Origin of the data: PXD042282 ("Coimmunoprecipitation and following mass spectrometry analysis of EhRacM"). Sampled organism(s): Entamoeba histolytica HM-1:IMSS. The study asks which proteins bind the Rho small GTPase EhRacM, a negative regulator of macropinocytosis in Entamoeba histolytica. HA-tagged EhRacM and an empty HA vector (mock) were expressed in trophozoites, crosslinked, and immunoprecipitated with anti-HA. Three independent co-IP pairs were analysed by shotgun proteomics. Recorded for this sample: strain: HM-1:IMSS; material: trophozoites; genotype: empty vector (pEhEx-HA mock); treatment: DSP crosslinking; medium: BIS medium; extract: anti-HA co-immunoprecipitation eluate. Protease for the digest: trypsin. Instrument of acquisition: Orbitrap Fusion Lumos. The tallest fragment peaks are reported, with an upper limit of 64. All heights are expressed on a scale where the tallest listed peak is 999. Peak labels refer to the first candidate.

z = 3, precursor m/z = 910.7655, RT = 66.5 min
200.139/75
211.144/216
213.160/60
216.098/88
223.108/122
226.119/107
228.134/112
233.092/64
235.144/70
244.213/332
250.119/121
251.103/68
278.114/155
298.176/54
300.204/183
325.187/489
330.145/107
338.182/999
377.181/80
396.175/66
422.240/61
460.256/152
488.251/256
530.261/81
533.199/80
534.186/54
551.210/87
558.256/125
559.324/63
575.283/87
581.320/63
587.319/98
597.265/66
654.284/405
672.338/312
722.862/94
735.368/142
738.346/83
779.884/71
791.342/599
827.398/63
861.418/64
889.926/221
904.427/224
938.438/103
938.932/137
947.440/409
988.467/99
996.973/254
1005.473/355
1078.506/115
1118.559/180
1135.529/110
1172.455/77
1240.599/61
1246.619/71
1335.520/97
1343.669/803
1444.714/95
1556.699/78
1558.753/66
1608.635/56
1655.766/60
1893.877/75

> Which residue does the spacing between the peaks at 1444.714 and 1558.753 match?
Gap: 114.039 | Match: asparagine (N) | Residue mass: 114.043

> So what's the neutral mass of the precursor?
By the relation M = (m/z − 1.00728) × 3, M is 2729.275 Da.

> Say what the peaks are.
338.182: y2, 1343.669: y12, 791.342: y7, 325.187: int(PLN), 947.440: y17++, 654.284: y6, 1005.473: y9, 672.338: y12++, 488.251: int(PLNY), 996.973: y18++, 904.427: y8, 889.926: y16++, 211.144: int(PL), 1118.559: y10, 278.114: int(NY), 938.932: y17-NH3++, 558.256: b5-NH3, 223.108: a2, 250.119: int(NY-CO), 1078.506: y19++, 228.134: int(LN), 1135.529: y20++, 330.145: b3-H2O, 226.119: int(PQ), 938.438: y17-H2O++, 587.319: int(PLNYV), 1444.714: y13, 722.862: y13++, 216.098: int(NT), 575.283: b5, 738.346: b6, 377.181: int(NYV), 200.139: int(LN-CO), 1893.877: y17, 779.884: y14++, 1246.619: y11, 251.103: b2, 597.265: y5, 1558.753: y14, 396.175: y7++, 233.092: b2-H2O, 861.418: y15++, 827.398: y22+++, 1240.599: y22++, 298.176: int(SPL)

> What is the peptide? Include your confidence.
- YSPLNYVN[Deamidated]GYNTPQLTIHGGSDYR	99%